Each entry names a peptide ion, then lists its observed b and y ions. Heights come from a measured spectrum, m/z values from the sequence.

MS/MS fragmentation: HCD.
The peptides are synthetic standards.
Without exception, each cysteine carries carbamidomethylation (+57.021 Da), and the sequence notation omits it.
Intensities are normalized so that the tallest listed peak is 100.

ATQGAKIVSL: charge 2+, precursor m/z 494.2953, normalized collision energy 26
132.10;35 [y1]  173.09;27 [b2]  219.13;100 [y2]  301.15;4 [b3]
318.20;5 [y3]  335.70;1 [b7²⁺]  358.17;5 [b4]  385.23;3 [b8²⁺]
408.25;35 [y8²⁺]  428.75;4 [b9²⁺]  429.21;7 [b5]  431.29;2 [y4]
458.78;14 [y9²⁺]  557.30;5 [b6]  559.38;8 [y5]  630.42;8 [y6]
670.39;23 [b7]  687.44;61 [y7]  769.46;48 [b8]  815.50;19 [y8]
856.49;17 [b9]

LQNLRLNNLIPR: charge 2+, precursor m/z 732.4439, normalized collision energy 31
175.12;26 [y1]  242.15;29 [b2]  272.17;100 [y2]  356.19;17 [b3]
369.73;3 [b6²⁺]  385.26;15 [y3]  483.78;31 [b8²⁺]  498.34;12 [y4]
540.32;19 [b9²⁺]  554.85;4 [y9²⁺]  611.87;9 [y10²⁺]  612.38;11 [y5]
625.38;15 [b5]  675.90;6 [y11²⁺]  726.43;23 [y6]  839.51;39 [y7]
966.55;25 [b8]  1079.63;38 [b9]  1192.72;92 [b10]  1289.77;11 [b11]

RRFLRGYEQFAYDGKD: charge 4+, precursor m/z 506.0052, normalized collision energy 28
134.04;18 [y1]  319.16;24 [y3]  360.20;6 [b8³⁺]  402.89;29 [b9³⁺]
434.19;12 [y4]  451.91;35 [b10³⁺]  475.59;65 [b11³⁺]  529.94;18 [b12³⁺]
568.29;100 [b13³⁺]  587.29;71 [b14³⁺]  597.25;24 [y5]  603.83;18 [b9²⁺]
629.99;6 [b15³⁺]  668.29;12 [y6]  677.36;12 [b10²⁺]  712.88;24 [b11²⁺]

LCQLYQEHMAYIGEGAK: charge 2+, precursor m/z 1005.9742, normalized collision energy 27
147.11;26 [y1]  274.12;57 [b2]  275.17;62 [y3]  402.18;100 [b3]
461.24;86 [y5]  515.26;31 [b4]  574.32;37 [y6]  678.33;26 [b5]
737.38;54 [y7]  748.85;28 [y13²⁺]  805.39;38 [y14²⁺]  808.42;43 [y8]
869.42;60 [y15²⁺]  939.46;60 [y9]  949.43;73 [y16²⁺]  1076.52;89 [y10]
1203.53;32 [b9]  1205.56;63 [y11]  1274.57;46 [b10]  1333.62;69 [y12]
1496.68;84 [y13]  1550.71;54 [b12]  1737.83;40 [y15]

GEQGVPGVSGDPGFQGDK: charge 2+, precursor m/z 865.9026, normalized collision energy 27
187.07;12 [b2]  315.13;7 [b3]  319.16;2 [y3]  372.15;15 [b4]
447.22;2 [y4]  471.22;41 [b5]  568.27;1 [b6]  630.80;33 [y13²⁺]
680.33;2 [y14²⁺]  724.36;6 [b8]  748.36;30 [y7]  772.87;2 [y16²⁺]
811.39;1 [b9]  920.41;3 [y9]  983.44;2 [b11]  1007.44;11 [y10]
1106.51;1 [y11]  1163.53;2 [y12]  1260.59;100 [y13]  1416.68;2 [y15]

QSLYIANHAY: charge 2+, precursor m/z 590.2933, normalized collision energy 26
182.08;5 [y1]  216.10;24 [b2]  253.12;5 [y2]  329.18;21 [b3]
344.67;2 [y6²⁺]  390.18;15 [y3]  426.21;8 [y7²⁺]  464.24;6 [b8²⁺]
482.75;3 [y8²⁺]  492.25;8 [b4]  499.76;10 [b9²⁺]  504.22;18 [y4]
575.26;100 [y5]  605.33;2 [b5]  688.34;76 [y6]  851.40;55 [y7]
927.47;1 [b8]  964.49;27 [y8]  1051.52;11 [y9]

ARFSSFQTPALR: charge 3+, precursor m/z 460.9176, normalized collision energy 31
175.12;14 [y1]  228.15;5 [b2]  228.65;28 [y4²⁺]  279.17;3 [y5²⁺]
288.20;7 [y2]  348.68;4 [b6²⁺]  359.24;14 [y3]  375.21;2 [b3]
456.29;100 [y4]  462.25;6 [b4]  463.23;3 [b8²⁺]  549.28;40 [b5]
557.34;36 [y5]  685.40;11 [y6]  696.35;29 [b6]  824.40;19 [b7]
925.45;4 [b8]

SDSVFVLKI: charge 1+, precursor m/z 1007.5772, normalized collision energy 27
260.20;53 [y2]  373.28;42 [y3]  389.17;41 [b4]  472.35;30 [y4]
536.24;86 [b5]  619.42;41 [y5]  635.30;100 [b6]

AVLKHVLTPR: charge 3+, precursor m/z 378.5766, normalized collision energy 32
171.11;15 [b2]  175.12;14 [y1]  272.17;20 [y2]  275.18;2 [b5²⁺]
284.20;2 [b3]  361.72;100 [y6²⁺]  373.22;29 [y3]  412.29;1 [b4]
425.77;17 [y7²⁺]  482.31;16 [y8²⁺]  486.30;63 [y4]  531.84;4 [y9²⁺]
549.35;4 [b5]  585.37;47 [y5]  648.42;3 [b6]  722.43;33 [y6]
850.53;3 [y7]

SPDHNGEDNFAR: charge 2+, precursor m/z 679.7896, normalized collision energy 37
175.12;27 [y1]  185.09;11 [b2]  246.16;6 [y2]  300.12;6 [b3]
393.22;6 [y3]  437.18;9 [b4]  507.27;50 [y4]  530.23;43 [y9²⁺]
551.22;6 [b5]  587.75;10 [y10²⁺]  592.73;2 [b11²⁺]  622.29;19 [y5]
636.27;13 [y11²⁺]  737.28;2 [b7]  751.34;8 [y6]  808.36;73 [y7]
852.31;4 [b8]  922.40;100 [y8]  966.35;4 [b9]  1059.46;27 [y9]
1113.42;1 [b10]  1174.49;18 [y10]

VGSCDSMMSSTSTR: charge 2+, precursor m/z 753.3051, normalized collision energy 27
157.10;7 [b2]  175.12;5 [y1]  244.13;10 [b3]  276.17;7 [y2]
363.20;17 [y3]  404.16;7 [b4]  464.25;17 [y4]  519.19;22 [b5]
551.28;34 [y5]  606.22;7 [b6]  631.74;20 [y11²⁺]  638.31;95 [y6]
675.26;20 [y12²⁺]  703.77;12 [y13²⁺]  737.26;10 [b7]  769.35;100 [y7]
868.30;10 [b8]  900.39;51 [y8]  955.33;2 [b9]  987.42;71 [y9]
1102.45;59 [y10]  1262.48;12 [y11]  1349.51;7 [y12]  1406.53;12 [y13]